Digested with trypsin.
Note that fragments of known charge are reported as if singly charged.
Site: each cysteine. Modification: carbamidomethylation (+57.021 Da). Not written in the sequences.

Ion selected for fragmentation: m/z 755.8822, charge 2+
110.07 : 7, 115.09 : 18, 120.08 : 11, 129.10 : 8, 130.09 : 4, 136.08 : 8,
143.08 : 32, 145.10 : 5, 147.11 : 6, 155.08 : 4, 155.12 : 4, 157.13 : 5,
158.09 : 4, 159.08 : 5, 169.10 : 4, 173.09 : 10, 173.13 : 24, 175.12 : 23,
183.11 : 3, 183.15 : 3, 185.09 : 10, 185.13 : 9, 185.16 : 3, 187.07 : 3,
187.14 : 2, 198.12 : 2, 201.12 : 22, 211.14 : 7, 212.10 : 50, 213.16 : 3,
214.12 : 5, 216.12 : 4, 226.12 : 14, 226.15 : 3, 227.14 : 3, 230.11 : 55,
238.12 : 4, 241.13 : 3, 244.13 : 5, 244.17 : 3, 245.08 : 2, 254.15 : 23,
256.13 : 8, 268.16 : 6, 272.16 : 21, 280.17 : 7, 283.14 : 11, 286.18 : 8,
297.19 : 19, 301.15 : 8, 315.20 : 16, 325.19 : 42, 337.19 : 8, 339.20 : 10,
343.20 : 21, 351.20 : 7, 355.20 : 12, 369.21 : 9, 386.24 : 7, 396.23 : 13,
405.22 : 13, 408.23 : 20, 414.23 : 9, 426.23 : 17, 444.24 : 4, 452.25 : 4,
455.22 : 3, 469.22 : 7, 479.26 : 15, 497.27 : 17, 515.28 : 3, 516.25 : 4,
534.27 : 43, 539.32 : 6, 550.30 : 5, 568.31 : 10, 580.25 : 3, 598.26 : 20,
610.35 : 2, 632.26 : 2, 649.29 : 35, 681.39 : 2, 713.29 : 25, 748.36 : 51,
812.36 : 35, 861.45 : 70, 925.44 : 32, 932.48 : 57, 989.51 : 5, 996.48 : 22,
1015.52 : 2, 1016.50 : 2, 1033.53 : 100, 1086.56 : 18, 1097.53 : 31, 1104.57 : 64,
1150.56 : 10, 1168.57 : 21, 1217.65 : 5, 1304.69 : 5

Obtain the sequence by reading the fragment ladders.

A neutral mass of 1509.750 Da follows from the precursor at m/z 755.8822 with charge 2+.

y series, reading in from the C-terminus, initial value water plus a proton (19.018):
y1 175.12: +156.10 = R
y3 469.22: +294.10 = maybe F + M(+15.99), or M + Y; order not shown
y4 598.26: +129.04 = E
y5 713.29: +115.03 = D
y6 812.36: +99.07 = V
y7 925.44: +113.08 = L/I
y8 996.48: +71.04 = A
y9 1097.53: +101.05 = T
y10 1168.57: +71.04 = A
The whole peptide (MH+) lies 342.19 above the last y ion, matching maybe R + W; order not shown

b series from the N-terminal end, starting value H+ (1.007):
b2 143.08: +142.07 = possibly A + A
b3 230.11: +87.03 = S
b4 343.20: +113.09 = L/I
b5 414.23: +71.03 = A
b6 515.28: +101.05 = T

Putting the steps together: [gap 142.07]SLATALVDE[gap 294.10]R. This is not a full sequence. Any L could be I.

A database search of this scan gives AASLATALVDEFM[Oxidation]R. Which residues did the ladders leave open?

142.07 = AA (calculated 142.074)
294.10 = FM[Oxidation] (calculated 294.104)
Peptide mass: 1509.750 Da (calculated).

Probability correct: 0.99
Fragment assignments:
115.09: a2
120.08: Imm-F
143.08: b2
158.09: y1-NH3
175.12: y1
212.10: b3-H2O
226.12: ATA-H2O internal
230.11: b3
244.13: ATA internal
254.15: ASL-H2O internal
268.16: LAT-H2O internal
272.16: ASL internal
286.18: LAT internal
315.20: a4
325.19: b4-H2O
343.20: b4
386.24: a5
396.23: b5-H2O
405.22: y3-CH4SO
414.23: b5
469.22: y3
497.27: b6-H2O
515.28: b6
534.27: y4-CH4SO
568.31: b7-H2O
580.25: y4-H2O
598.26: y4
649.29: y5-CH4SO
681.39: b8-H2O
713.29: y5
748.36: y6-CH4SO
812.36: y6
861.45: y7-CH4SO
925.44: y7
932.48: y8-CH4SO
996.48: y8
1033.53: y9-CH4SO
1097.53: y9
1104.57: y10-CH4SO
1150.56: y10-H2O
1168.57: y10
1217.65: y11-CH4SO
1304.69: y12-CH4SO